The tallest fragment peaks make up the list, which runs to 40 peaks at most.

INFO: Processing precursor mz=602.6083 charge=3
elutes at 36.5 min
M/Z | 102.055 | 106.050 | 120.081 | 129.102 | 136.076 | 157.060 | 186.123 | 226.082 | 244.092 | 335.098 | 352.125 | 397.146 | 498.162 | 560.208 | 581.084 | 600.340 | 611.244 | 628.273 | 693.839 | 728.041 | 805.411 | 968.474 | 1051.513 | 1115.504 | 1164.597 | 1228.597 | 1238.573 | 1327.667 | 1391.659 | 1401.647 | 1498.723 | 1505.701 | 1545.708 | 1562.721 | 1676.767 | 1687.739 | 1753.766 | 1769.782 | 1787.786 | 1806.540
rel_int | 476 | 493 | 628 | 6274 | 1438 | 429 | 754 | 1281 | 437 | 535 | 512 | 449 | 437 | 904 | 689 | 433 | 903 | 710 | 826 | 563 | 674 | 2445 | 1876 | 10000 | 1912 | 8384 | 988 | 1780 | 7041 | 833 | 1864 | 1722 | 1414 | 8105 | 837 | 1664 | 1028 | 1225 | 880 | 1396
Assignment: ENGNYIM(ox)YARATSGDK
Estimated confidence: high, 99%
Chemical formula: C75H116N22O28S; Error: -1.1 ppm; Share of listed intensity explained: 79%; Cleavages seen: 8 of 15; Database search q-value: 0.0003; Organism: Bos taurus; Observed mass: 1804.803 Da; Residues whose order the peaks leave open: A9-K16
Fragment assignments: 805.41 = y8+; 968.47 = y9+; 1115.50 = y10+; 1228.60 = y11+; 1391.66 = y12+; 1505.70 = y13+; 1562.72 = y14+; 1676.77 = y15+; 244.09 = b2+; 129.10 = y1-H2O+; 1051.51 = y10-CH4SO+; 1164.60 = y11-CH4SO+; 1327.67 = y12-CH4SO+; 1498.72 = y14-CH4SO+; 1545.71 = y14-NH3+; 226.08 = b2-H2O+; 397.15 = b4-H2O+; 560.21 = b5-H2O+; 102.06 = a1+; 136.08 = Imm-Y

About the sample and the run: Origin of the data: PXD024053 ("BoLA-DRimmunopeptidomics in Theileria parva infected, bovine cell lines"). The sample material stems from Bos taurus. Immunopeptidomics of Theileria parva-infected bovine lymphocyte cell lines with defined BoLA genotypes, to identify parasite peptides presented by BoLA-I and BoLA-DR as candidate T-cell antigens. These runs hold BoLA-DR (ILA-21) eluted peptides from individual cell lines, split into pooled odd and even HPLC fractions. No digest: the peptides were measured without adding a protease.